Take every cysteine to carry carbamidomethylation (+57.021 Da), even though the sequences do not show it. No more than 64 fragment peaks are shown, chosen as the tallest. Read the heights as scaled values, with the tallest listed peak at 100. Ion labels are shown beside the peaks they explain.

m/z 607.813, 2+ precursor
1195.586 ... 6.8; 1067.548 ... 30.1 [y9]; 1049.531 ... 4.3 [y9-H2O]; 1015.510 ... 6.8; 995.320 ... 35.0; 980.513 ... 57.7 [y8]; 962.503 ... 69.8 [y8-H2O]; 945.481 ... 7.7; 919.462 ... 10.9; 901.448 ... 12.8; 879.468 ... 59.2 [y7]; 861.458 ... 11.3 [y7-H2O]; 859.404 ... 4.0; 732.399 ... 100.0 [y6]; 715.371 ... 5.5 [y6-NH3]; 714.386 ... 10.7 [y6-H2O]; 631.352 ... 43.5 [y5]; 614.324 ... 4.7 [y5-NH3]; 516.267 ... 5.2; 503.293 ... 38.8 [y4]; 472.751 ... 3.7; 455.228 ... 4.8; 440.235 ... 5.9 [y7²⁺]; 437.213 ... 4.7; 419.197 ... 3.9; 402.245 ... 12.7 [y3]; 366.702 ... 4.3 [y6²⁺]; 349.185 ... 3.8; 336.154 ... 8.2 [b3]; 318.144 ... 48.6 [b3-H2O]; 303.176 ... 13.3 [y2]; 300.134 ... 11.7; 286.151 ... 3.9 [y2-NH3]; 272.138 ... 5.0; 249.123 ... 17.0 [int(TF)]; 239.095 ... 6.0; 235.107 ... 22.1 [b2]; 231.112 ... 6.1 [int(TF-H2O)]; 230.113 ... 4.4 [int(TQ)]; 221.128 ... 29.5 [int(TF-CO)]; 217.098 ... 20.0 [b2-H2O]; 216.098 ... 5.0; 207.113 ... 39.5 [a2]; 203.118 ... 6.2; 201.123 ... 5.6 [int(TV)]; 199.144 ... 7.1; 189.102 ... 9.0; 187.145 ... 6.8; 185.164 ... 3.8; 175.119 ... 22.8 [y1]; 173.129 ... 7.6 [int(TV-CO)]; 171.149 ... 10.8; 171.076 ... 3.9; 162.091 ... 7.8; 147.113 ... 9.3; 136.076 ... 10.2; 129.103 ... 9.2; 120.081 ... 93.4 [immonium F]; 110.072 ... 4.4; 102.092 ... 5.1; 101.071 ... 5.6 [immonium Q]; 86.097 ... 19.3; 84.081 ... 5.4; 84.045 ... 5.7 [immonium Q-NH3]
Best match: FSTFTQTVQR
Estimated confidence: 0.99
Modified residues: none | Calculated mass: 1213.6091 Da | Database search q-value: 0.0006

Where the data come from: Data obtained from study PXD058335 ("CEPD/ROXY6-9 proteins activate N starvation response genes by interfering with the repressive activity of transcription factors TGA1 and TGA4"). Sampled organism(s): Arabidopsis thaliana. Sample details: strain: Col-0; material: root; treatment: biotin 150 µM, 1 h; extract: streptavidin pull-down of biotinylated proteins. Digest: trypsin. Which instrument? Q Exactive HF. Processing: isotope clusters collapsed and converted to charge 1; other peaks left as measured.